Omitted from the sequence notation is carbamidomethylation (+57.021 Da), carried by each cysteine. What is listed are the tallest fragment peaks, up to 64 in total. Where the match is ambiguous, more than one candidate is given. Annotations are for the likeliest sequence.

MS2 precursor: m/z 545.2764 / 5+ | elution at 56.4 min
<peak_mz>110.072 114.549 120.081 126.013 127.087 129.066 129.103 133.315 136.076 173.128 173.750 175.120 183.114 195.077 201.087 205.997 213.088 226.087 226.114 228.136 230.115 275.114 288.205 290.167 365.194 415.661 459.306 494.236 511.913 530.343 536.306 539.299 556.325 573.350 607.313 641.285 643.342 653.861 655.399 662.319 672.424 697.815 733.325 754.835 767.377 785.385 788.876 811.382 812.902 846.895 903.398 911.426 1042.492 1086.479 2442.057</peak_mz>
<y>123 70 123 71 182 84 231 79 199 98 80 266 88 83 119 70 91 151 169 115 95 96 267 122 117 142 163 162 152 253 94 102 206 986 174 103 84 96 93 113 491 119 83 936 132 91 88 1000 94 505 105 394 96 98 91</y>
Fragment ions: 175.12 y(1) +R, 288.21 y(2) +L, 459.31 y(3) +K(+43.01), 573.35 y(4) +N, 672.42 y(5) +V, 228.14 b(2) +VQ, 365.19 b(3) +H, 494.24 b(4) +E, 754.84 b(13)(2+), 811.38 b(14)(2+) +I, 846.90 b(15)(2+) +A, 911.43 b(16)(2+) +E, 556.33 y(4)-NH3, 655.40 y(5)-NH3, 201.09 int(AE), 230.12 int(TQ), 110.07 Imm-H
Top candidate: VQHELDDAEERADIAETQVNK(+43.01)LR
Chance of being right: 0.90
PTMs: carbamylation on K21
Formula: C112H184N36O43
Monoisotopic mass: 2721.3318 Da
Precursor mass error: +5.1 ppm
Share of listed intensity explained: 58%
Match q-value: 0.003
Order taken from the database: V1-Q2, L5-D13, T17-Q18

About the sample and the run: Organisms in this study: Anolis carolinensis and Pogona vitticeps. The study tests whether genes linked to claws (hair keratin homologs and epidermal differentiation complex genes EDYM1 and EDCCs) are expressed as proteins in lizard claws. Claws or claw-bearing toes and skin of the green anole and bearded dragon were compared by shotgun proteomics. Conditions of this sample: material: back skin. The enzyme used for digestion was trypsin. Instrument: Orbitrap Exploris 480, HCD.